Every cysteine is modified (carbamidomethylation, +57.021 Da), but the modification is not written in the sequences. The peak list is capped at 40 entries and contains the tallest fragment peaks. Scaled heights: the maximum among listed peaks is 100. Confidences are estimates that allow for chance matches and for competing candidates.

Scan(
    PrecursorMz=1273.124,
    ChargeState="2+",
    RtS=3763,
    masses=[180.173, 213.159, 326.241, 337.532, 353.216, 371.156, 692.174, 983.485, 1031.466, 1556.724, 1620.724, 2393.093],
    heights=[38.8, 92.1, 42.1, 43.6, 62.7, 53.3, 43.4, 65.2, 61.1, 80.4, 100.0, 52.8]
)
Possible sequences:
  VIISAPSADAPM[Oxidation]FVM[Oxidation]GVNNTSYTK, weak
Measured neutral mass: 2544.233 Da
Explained peaks: 1620.724 [y14]; 213.159 [b2]; 983.485 [y9]; 1031.466 [y19++]; 371.156 [PSAD internal]; 326.241 [b3]

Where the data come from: Species sampled: Aspergillus brasiliensis CBS 101740. Sample conditions: strain: CBS 101740; material: conidia; treatment: untreated control; dose: 0 J/cm2. Proteins were proteolysed with trypsin. The instrument in this experiment was Q Exactive HF.